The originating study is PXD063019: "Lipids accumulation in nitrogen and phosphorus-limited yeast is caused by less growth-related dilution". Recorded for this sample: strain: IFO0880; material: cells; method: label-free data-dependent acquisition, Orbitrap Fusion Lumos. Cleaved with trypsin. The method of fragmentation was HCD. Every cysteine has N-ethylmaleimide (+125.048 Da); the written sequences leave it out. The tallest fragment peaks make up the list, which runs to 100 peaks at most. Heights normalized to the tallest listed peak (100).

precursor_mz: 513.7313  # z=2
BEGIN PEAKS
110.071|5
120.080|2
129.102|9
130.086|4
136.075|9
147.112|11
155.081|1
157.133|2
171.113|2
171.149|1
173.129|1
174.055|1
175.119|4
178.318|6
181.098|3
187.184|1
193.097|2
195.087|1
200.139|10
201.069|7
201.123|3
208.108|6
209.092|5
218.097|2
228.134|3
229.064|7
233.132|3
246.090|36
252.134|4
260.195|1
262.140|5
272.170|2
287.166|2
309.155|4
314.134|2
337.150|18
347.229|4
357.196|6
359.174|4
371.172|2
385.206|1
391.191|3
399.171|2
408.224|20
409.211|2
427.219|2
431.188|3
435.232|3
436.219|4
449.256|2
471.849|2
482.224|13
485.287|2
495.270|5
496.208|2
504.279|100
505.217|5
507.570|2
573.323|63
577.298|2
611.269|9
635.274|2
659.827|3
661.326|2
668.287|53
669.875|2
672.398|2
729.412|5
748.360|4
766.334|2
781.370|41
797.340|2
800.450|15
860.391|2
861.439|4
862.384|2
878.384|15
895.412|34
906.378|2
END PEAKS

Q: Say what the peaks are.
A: {"y1-H2O": 129.102, "y1-NH3": 130.086, "imm. Y": 136.075, "y1": 147.112, "a2": 218.097, "b2-NH3": 229.064, "b2": 246.090, "y2": 262.140, "b3": 359.174, "y7 2+": 391.191, "b4-NH3": 399.171, "y4": 482.224, "parent-NH3 2+": 505.217, "y5": 611.269, "y6": 668.287, "y7": 781.370, "y8-NH3": 878.384, "y8": 895.412}

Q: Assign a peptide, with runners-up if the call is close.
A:
* MNLGEGYDK: 99%

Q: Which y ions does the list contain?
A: y1, y2, y4, y5, y6, y7 and y8.